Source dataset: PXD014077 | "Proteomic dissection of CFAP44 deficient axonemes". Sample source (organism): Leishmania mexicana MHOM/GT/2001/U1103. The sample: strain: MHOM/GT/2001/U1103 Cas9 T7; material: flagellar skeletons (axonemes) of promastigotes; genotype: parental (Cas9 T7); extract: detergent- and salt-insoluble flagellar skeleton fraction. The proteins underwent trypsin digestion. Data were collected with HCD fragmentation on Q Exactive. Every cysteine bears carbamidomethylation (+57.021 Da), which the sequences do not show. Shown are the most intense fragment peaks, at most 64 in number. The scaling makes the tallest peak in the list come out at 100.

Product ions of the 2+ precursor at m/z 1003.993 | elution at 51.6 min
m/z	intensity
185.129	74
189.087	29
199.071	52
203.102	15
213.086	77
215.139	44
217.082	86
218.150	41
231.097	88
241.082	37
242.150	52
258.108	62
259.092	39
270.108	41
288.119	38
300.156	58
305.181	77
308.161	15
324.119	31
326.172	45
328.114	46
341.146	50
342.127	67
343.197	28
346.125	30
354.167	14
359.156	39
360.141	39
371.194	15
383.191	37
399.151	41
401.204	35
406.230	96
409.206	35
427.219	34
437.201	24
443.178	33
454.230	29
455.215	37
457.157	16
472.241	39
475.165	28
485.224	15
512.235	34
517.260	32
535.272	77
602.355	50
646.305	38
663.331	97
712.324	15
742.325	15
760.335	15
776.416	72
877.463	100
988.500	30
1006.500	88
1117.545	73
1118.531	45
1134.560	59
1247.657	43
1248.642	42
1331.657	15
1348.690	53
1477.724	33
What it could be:
- LADTEETLQETLQETSAK (0.99)
Formula: C83H139N21O36
Calculated monoisotopic mass: 2005.9692 Da
Explained intensity: 81%
Backbone bonds with an ion: 14 of 17
Source protein: Kinesin motor domain-containing protein (LmxM_16_1460c_1, E8NHK6)
Position in protein: 671-688
Neutral mass: 2005.971 Da
Residues the ladder does not order: L1-A2, A17-K18
What each peak is: b2 (185.129); internal TS (189.087); internal DT-H2O (199.071); internal TE-CO (203.102); internal TE-H2O (213.086); internal TL (215.139); internal DT (217.082); y2 (218.150); internal TE (231.097); internal EE-H2O (241.082); internal LQ (242.150); internal QE (258.108); internal EE (259.092); internal ADT-H2O (270.108); internal ADT (288.119); b3 (300.156); y3 (305.181); internal DTE-H2O (328.114); internal QET-H2O (341.146); internal TEE-H2O (342.127); internal TLQ (343.197); internal DTE (346.125); internal QET (359.156); internal TEE (360.141); internal LQE (371.194); b4-H2O (383.191); b4 (401.204); y4 (406.230); internal ETLQ (472.241); internal DTEE (475.165); b5-H2O (512.235); y5-H2O (517.260); y5 (535.272); y6-NH3 (646.305); y6 (663.331); b7-H2O (742.325); b7 (760.335); y7 (776.416); y8 (877.463); y9-H2O (988.500); y9 (1006.500); y10-NH3 (1117.545); y10 (1134.560); y11 (1247.657); y12-NH3 (1331.657); y12 (1348.690)